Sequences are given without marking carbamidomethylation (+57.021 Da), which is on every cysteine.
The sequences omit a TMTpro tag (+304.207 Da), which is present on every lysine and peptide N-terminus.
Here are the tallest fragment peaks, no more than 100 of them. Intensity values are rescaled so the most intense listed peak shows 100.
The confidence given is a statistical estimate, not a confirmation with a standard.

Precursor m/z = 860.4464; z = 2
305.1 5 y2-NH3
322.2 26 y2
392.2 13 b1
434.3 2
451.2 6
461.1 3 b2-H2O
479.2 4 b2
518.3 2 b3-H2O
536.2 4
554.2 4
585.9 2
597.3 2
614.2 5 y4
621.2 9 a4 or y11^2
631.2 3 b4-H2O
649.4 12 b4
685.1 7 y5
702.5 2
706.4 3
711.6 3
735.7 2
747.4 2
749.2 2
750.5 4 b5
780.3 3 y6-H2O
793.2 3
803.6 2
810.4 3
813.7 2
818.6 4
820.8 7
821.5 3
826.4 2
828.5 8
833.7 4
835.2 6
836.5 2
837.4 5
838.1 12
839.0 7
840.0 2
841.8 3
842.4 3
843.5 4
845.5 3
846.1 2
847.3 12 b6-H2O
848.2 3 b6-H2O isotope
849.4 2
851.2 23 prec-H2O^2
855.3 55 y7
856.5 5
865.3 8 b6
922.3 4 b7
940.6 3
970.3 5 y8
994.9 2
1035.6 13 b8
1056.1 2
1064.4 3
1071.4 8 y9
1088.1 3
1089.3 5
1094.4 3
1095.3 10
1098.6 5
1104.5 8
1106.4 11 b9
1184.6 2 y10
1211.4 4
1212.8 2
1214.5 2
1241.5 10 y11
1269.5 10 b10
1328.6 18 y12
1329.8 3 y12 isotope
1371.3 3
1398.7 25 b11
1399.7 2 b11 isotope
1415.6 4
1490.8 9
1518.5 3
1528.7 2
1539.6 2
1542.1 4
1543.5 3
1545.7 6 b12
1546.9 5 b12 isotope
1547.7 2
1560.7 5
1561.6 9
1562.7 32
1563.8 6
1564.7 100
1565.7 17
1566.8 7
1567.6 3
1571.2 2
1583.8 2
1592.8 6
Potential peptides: {"SSGLTDGIAYEFR": 0.99}
Chemical formula: C70[13C]7H119N17[15N]2O25 | Calculated mass: 1718.8800 Da | Error: -1.0 ppm | Matched intensity: 44% | Source protein: Titin (TTN, Q8WZ42) | Species: Homo sapiens | Precursor neutral mass: 1718.878 Da | Order not fixed by the main ion series: none

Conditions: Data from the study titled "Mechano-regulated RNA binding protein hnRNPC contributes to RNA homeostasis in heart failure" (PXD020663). The specimen is from Homo sapiens. The sample was digested using trypsin. For these measurements the instrument was Orbitrap Fusion Lumos and fragmentation was done by CID. Fragment tolerance: 0.5 m/z.